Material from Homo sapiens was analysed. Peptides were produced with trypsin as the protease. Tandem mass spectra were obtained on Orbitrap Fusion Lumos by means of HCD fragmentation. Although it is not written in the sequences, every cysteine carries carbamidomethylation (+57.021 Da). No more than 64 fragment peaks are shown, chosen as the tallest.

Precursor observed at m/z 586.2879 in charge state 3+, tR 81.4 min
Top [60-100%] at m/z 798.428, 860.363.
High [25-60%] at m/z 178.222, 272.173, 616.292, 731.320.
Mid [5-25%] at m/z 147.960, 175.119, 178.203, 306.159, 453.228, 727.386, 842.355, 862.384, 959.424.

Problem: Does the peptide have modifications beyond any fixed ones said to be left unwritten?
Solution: Yes. Present: a diglycine remnant of ubiquitin on K2.

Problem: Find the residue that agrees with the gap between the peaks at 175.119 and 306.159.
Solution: Difference 131.040, in line with methionine (M) (residue mass 131.040).

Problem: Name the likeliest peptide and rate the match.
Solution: AK(+114.04)WLGGAVEDYFMR (firm)

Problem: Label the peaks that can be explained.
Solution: 175.12: y1, 306.16: y2, 453.23: y3, 616.29: y4, 727.39: b6, 731.32: y5, 798.43: b7, 842.36: y6-H2O, 860.36: y6, 959.42: y7

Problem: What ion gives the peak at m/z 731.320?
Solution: m/z 731.320 is y5: the last 5 residues (DYFMR), charge 1+.